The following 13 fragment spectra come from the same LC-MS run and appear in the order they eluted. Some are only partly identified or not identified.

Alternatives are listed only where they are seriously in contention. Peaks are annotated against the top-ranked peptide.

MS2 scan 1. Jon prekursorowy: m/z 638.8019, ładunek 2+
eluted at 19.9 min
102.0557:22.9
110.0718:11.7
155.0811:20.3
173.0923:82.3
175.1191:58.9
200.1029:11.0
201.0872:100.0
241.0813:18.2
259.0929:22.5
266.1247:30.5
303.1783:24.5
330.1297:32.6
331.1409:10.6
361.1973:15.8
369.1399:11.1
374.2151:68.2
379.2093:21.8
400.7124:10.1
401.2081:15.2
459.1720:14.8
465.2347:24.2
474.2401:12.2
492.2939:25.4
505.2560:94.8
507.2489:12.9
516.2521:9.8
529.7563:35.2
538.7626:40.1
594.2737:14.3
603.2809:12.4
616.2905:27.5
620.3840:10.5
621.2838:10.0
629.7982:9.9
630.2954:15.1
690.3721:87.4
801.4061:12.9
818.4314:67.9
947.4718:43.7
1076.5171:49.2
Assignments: y1+ +R (175.12) | y2+ +Q (303.18) | y3+ +A (374.22) | y4+ +M (505.26) | y5+ +K[Carbamidomethyl] (690.37) | y6+ +Q (818.43) | y7+ +E (947.47) | y7++ (474.24) | y8+ +E (1076.52) | y8++ (538.76) | y9++ +E (603.28) | b2+ +AE (201.09) | b3+ +E (330.13) | b4+ +E (459.17) | y6-NH3+ (801.41) | y6-NH3++ (401.21) | y7-H2O++ (465.23) | y8-H2O++ (529.76) | y9-H2O++ (594.27) | a2+ (173.09) | precursor-H2O++ (629.80) | int. AQ (200.10) | int. EE-H2O (241.08) | int. EE (259.09) | int. MAQ (331.14) | imm. E (102.06) | precursor-H2O++ iso1 (630.30)
Assignment: AEEEQK[Carbamidomethyl]MAQR
Estimated probability: 0.75
Observed mass: 1275.589 Da

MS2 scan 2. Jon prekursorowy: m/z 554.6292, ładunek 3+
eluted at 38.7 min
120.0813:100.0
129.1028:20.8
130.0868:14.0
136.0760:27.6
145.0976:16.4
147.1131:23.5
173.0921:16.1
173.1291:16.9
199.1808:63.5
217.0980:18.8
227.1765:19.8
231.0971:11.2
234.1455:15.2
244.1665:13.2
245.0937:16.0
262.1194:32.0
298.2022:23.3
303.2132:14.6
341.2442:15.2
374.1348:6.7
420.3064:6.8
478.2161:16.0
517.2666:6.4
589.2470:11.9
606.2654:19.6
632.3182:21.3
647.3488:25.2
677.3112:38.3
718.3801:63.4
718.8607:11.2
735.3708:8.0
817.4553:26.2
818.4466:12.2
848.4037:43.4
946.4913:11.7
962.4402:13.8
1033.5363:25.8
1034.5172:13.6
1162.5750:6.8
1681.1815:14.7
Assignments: y1+ +K (147.11) | y2+ +R (303.21) | y5+ +TQN[Deamidated] (647.35) | y6+ +A (718.38) | y7+ +V (817.46) | y8+ +E (946.49) | y9+ +S (1033.54) | y9++ (517.27) | y10+ +E (1162.58) | y11++ +T (632.32) | b2+ +LL (227.18) | y1-H2O+ (129.10) | y1-NH3+ (130.09) | a2+ (199.18)
Assignment: LLTATESEVATQN[Deamidated]RK
Estimated probability: 0.90
Alternatives: LLTATESEVATQ[Deamidated]NRK (0.05)
Modified residues: deamidation on N13 | Observed mass: 1660.866 Da | Residues whose order the peaks leave open: T3-A4, T11-N13

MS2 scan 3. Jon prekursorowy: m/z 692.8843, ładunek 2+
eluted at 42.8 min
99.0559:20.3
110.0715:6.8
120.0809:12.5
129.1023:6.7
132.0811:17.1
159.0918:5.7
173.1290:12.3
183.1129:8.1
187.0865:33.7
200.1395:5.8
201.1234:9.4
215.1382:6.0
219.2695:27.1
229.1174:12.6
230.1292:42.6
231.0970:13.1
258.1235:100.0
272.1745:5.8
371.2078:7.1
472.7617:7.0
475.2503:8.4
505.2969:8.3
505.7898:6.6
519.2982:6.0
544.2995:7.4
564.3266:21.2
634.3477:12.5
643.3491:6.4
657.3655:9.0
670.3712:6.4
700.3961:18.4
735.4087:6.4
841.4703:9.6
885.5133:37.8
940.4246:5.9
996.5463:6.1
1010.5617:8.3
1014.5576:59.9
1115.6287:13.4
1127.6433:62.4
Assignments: y5+ (544.30) | y6+ +R (700.40) | y7+ +K[Carbamidomethyl] (885.51) | y8+ +E (1014.56) | y9+ +I (1127.64) | y9++ (564.33) | y10++ +W (657.37) | b2+ +AW (258.12) | b3+ +I (371.21) | b6+ +EK[Carbamidomethyl]R (841.47) | b8++ +PV (519.30) | b10++ +TE (634.35) | y2-H2O+ (229.12) | y8-H2O+ (996.55) | a2+ (230.13) | int. VT-CO (173.13) | int. VT-H2O (183.11) | int. VT (201.12) | int. TE (231.10) | imm. W (159.09)
Assignment: AWIEK[Carbamidomethyl]RPVTEV
Estimated probability: 0.75
Observed mass: 1383.754 Da

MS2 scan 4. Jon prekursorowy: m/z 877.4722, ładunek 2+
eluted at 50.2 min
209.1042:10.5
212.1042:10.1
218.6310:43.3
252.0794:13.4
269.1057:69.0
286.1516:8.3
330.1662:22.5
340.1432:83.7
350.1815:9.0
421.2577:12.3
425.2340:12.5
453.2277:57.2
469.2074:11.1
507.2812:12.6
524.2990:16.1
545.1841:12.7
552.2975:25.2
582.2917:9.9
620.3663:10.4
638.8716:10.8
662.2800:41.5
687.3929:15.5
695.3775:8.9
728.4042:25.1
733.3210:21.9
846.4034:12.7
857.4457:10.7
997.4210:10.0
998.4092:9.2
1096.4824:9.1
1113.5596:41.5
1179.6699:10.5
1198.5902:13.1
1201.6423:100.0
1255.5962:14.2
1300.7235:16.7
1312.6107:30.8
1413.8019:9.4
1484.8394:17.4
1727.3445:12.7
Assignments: y5+ (507.28) | y6+ +L (620.37) | y11+ (1201.64) | y12+ +V (1300.72) | y13+ +L (1413.80) | y14+ +A (1484.84) | b2+ +MH (269.11) | b3+ +A (340.14) | b4+ +L (453.23) | b5+ +V (552.30) | a4+ (425.23) | int. HA (209.10) | int. PN (212.10) | int. HALV (421.26) | int. PNEQ (469.21) | int. PNEQL (582.29) | int. PNEQLL (695.38)
Assignment: MHALVPNEQLLATSTK as its M+1 isotope
Estimated probability: 0.90
Modified residues: none | Observed mass: 1752.930 Da (M+1 peak) | Residues whose order the peaks leave open: M1-H2, P6-L10, A12-K16

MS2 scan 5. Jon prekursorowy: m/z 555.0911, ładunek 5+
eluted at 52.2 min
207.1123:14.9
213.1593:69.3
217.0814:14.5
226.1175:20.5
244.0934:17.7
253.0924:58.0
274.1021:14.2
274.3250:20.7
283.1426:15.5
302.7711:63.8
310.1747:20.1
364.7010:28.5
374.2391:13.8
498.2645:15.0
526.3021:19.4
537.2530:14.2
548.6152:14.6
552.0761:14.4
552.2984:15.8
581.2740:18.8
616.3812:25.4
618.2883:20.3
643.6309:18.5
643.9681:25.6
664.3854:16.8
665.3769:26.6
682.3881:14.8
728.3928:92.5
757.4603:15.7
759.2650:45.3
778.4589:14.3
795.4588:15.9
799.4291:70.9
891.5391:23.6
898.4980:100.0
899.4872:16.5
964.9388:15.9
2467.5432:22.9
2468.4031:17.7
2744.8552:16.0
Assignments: y3+ +LNK (374.24) | y5+ +NK (616.38) | b2+ +DH (253.09) | b10++ (618.29) | b16++ (964.94) | b16+++ (643.63) | b16+++ iso1 (643.97)
Assignment: DHQIRNLNDEIAHQDELINKLNK as its M+1 isotope
Estimated probability: 0.60
Observed mass: 2770.419 Da (M+1 peak)

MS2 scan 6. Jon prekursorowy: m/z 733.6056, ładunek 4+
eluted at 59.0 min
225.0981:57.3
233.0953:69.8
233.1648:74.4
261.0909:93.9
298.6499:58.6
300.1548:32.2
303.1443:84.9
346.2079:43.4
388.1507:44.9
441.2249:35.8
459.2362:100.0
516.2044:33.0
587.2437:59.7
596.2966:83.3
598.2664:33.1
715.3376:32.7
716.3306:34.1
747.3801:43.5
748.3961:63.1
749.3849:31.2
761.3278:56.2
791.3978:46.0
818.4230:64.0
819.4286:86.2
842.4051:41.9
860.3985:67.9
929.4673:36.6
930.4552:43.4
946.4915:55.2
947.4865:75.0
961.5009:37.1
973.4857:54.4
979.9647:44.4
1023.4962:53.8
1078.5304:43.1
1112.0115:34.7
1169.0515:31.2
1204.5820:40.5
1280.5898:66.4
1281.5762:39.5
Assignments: y2+ +FH (303.14) | y4+ +GV (459.24) | y5+ +H (596.30) | y5++ (298.65) | y9+ (1023.50) | y13++ (749.38) | y17++ (979.96) | b2+ +ME (261.09) | b5+ +ISH (598.27) | b6+ +Y (761.33) | b7+ +V (860.40) | b8+ +L (973.49) | b19++ (1112.01) | y4-H2O+ (441.22) | a2+ (233.10) | int. SH (225.10)
Assignment: MEISHYVLFEGQSHHIAENIHGVFH
Estimated probability: 0.90
Modified residues: none | Observed mass: 2930.393 Da | Residues whose order the peaks leave open: M1-E2, I3-H5, F9-Q12, S13-I16, A17-N19, G22-V23, F24-H25

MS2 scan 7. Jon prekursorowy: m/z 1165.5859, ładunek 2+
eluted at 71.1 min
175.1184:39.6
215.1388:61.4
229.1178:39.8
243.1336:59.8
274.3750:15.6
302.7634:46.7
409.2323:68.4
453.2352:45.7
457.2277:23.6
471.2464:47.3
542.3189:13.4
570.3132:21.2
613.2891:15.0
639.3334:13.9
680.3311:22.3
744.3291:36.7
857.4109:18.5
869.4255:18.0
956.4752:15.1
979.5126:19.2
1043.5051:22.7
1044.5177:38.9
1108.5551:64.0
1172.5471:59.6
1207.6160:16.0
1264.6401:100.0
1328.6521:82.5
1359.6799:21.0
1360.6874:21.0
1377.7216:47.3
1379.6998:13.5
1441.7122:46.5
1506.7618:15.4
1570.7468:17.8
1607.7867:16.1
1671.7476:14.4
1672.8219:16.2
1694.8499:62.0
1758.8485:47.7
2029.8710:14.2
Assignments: y1+ +R (175.12) | y3+ +PH (409.23) | y5+ +GM[Oxidation] (613.29) | y6+ +M (744.33) | y7+ +I (857.41) | y8+ +V (956.48) | y9+ +S (1043.51) | y10+ +E (1172.55) | y12+ +GV (1328.65) | y13+ +L (1441.71) | y14+ +E (1570.75) | y16+ +ST (1758.85) | b2+ +EI (243.13) | b4+ +ID (471.25) | b5+ +V (570.31) | y6-CH4SO+ (680.33) | y9-CH4SO+ (979.51) | y10-CH4SO+ (1108.56) | y11-CH4SO+ (1207.62) | y12-CH4SO+ (1264.64) | y13-CH4SO+ (1377.72) | y14-CH4SO+ (1506.76) | y16-CH4SO+ (1694.85) | b4-H2O+ (453.24) | b6-H2O+ (639.33) | b8-H2O+ (869.43) | a2+ (215.14) | a5+ (542.32) | int. ID (229.12) | y9+ iso1 (1044.52)
Assignment: EIIDVSTELGVESVIMGM[Oxidation]PHR as its M+2 isotope
Estimated probability: 0.95
Alternatives: EIIDVSTELGVESVIM[Oxidation]GMPHR as its M+2 isotope (0.05)
Modified residues: oxidation on M18 | Observed mass: 2329.157 Da (M+2 peak) | Residues whose order the peaks leave open: E1-I2, I3-D4, S6-T7, G10-V11, G17-M18, P19-H20

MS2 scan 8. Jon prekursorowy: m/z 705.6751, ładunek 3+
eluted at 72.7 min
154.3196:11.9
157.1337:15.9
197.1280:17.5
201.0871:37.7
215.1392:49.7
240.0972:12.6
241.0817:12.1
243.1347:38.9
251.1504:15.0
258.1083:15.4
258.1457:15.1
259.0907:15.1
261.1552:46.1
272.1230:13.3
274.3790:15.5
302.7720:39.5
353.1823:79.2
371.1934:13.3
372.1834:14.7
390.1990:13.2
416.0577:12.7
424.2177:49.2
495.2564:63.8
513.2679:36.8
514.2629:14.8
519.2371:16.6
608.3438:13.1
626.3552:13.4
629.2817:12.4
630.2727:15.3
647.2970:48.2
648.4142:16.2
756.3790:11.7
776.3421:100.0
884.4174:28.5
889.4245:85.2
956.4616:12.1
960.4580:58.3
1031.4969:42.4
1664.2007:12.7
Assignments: y2+ +NK (261.16) | y3+ +E (390.20) | y4+ +E (519.24) | y5+ +Q (647.30) | y6+ +E (776.34) | y7+ +L (889.42) | y8+ +A (960.46) | y9+ +A (1031.50) | b2+ +EL (243.13) | b3+ +Q (371.19) | b5+ +AA (513.27) | b6+ +L (626.36) | y3-H2O+ (372.18) | y5-H2O+ (629.28) | y5-NH3+ (630.27) | b3-H2O+ (353.18) | b4-H2O+ (424.22) | b5-H2O+ (495.26) | b6-H2O+ (608.34) | a2+ (215.14) | int. EA (201.09) | int. EQ-H2O (240.10) | int. EE-H2O (241.08) | int. EQ (258.11) | int. EE (259.09) | int. AEA (272.12)
Assignment: ELQAALEEAEAALEQEENK
Estimated probability: 0.99
Modified residues: none | Observed mass: 2114.003 Da | Residues whose order the peaks leave open: E1-L2, E7-E10, N18-K19

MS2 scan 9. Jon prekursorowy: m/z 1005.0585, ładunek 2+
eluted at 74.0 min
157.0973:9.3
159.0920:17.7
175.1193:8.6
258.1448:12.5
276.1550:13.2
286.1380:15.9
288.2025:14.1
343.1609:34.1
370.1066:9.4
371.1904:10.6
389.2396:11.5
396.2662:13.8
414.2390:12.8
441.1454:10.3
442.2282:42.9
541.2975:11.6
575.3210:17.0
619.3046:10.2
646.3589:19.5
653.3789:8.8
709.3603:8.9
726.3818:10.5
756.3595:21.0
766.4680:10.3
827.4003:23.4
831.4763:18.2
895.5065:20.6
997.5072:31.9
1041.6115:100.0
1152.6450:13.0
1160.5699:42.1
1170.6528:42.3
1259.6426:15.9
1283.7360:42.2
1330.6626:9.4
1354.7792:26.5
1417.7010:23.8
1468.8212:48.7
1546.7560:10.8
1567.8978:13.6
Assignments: y2+ +EK (276.16) | y3+ +I (389.24) | y4+ +W (575.32) | y5+ +A (646.36) | y6+ +K[Carbamidomethyl] (831.48) | y8+ +PI (1041.61) | y9+ +E (1170.65) | y10+ +L (1283.74) | y11+ +A (1354.78) | y12+ +N (1468.82) | y13+ +V (1567.90) | b2+ +GV (157.10) | b4+ +VD (371.19) | b5+ +A (442.23) | b6+ +V (541.30) | b8+ +NA (726.38) | y2-H2O+ (258.14) | y9-H2O+ (1152.65) | b8-NH3+ (709.36) | int. VDA (286.14) | int. PIK[Carbamidomethyl]AW (653.38) | imm. W (159.09)
Assignment: GVVDAVNALEPIK[Carbamidomethyl]AWIEK
Estimated probability: 0.90
Modified residues: carbamidomethylation on K13 | Observed mass: 2008.102 Da | Residues whose order the peaks leave open: G1-V2, V3-D4, P11-I12, E17-K18

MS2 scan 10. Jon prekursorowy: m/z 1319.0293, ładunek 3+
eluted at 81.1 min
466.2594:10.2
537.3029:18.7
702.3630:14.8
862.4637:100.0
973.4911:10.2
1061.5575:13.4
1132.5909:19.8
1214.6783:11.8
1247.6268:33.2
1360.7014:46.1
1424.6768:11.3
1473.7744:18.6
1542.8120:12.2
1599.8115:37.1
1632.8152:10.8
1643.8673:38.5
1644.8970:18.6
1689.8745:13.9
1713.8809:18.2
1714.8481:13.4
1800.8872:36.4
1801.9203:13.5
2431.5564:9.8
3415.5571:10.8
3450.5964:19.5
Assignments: y4+ (466.26) | y5+ +A (537.30) | y8+ +PLD (862.46) | y10+ +AQ (1061.56) | y11+ +A (1132.59) | y12+ +D (1247.63) | y13+ +I (1360.70) | y14+ +I (1473.77) | b6+ (702.36) | b14+ (1599.81) | b15+ +N (1713.88) | b16+ +S (1800.89) | y9-NH3+ (973.49)
Assignment: DGM[Oxidation]LLRPSPEINFINSPNGQIGLIIDAAQPLDAGVYK as its M+2 isotope
Estimated probability: 0.70
Alternatives: DGM[Oxidation]LLRPSPEINFINSPN[Deamidated]GQIGLIIDAAQPLDAGVYK as its M+1 isotope (0.15)
Observed mass: 3954.066 Da (M+2 peak)

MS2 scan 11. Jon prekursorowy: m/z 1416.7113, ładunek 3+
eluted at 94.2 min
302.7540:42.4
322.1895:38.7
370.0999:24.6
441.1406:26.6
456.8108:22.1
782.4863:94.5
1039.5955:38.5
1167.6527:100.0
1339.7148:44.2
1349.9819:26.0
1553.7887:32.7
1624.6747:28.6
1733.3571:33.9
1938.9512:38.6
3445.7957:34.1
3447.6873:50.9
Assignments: y7+ (782.49) | y9+ +AW (1039.60) | y11+ +GA (1167.65) | y13+ +GD (1339.71) | y28++ (1553.79) | y31++ +DML (1733.36) | y31-H2O+ (3447.69)
Assignment: GDAQPAEIDMLWEISKQ[Deamidated]IEGHTIC[Carbamidomethyl]ALGDGAAWPVQGLIR as its M+1 isotope
Estimated probability: 0.45
Alternatives: GDAQPAEIDMLWEISKQIEGHTIC[Carbamidomethyl]ALGDGAAWPVQGLIR as its M+2 isotope (0.10)
Observed mass: 4247.112 Da (M+1 peak)

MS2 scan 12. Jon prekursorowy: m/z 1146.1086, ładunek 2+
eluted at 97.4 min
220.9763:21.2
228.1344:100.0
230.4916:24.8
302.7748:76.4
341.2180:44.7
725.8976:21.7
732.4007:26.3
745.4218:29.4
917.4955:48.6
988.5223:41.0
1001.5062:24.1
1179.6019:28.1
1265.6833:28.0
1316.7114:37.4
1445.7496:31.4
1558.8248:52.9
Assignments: y6+ (745.42) | y8+ +TA (917.50) | y9+ +A (988.52) | y12+ +SQL (1316.71) | y13+ +E (1445.75) | y14+ +L (1558.82) | b2+ +VQ (228.13) | b3+ +L (341.22) | b6+ +YDI (732.40)
Assignment: VQLYDILESQLATALQELDK as its M+1 isotope
Estimated probability: 0.90
Modified residues: none | Observed mass: 2290.203 Da (M+1 peak) | Residues whose order the peaks leave open: V1-Q2, Y4-I6, S9-L11, T13-A14, L15-K20

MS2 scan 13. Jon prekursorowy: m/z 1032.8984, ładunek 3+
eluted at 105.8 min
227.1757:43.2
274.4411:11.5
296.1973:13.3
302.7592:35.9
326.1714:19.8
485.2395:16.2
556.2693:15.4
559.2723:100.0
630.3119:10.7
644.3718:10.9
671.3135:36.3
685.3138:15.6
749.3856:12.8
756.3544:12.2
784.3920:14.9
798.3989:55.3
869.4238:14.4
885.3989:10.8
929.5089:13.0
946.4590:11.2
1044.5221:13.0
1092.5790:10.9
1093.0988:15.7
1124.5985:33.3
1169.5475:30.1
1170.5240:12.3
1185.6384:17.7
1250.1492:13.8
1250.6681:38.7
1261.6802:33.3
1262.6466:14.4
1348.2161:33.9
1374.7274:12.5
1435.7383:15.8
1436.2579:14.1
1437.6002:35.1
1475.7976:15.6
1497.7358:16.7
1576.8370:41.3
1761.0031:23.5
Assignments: y6+ (671.31) | y7+ +L (784.39) | y10+ +NLL (1124.60) | y11+ +H (1261.68) | y12+ +L (1374.73) | y13+ +T (1475.80) | y14+ +T (1576.84) | y19++ (1092.58) | y21++ +SV (1185.64) | y22++ +E (1250.15) | y24++ +PV (1348.22) | b2+ +LL (227.18) | b3-H2O+ (296.20) | int. PVE (326.17)
Assignment: LLSSPVESVLFYAITTLHNLLLHQDGSK as its M+1 isotope
Estimated probability: 0.90
Modified residues: none | Observed mass: 3095.673 Da (M+1 peak) | Residues whose order the peaks leave open: P5-V6, S8-V9, L10-I14, N19-L21, H23-K28

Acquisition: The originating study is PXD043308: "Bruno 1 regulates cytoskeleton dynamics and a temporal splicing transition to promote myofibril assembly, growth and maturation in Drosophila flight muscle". Derived from Drosophila melanogaster. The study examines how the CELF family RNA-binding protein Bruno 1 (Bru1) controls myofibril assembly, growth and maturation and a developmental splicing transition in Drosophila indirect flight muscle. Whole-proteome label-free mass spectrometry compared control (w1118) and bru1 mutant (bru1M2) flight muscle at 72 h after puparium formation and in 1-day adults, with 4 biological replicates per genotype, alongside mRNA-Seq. Sample details: material: flight muscle. The peptides result from digestion with trypsin. Mass spectrometer: Q Exactive HF. Fragmentation method: HCD.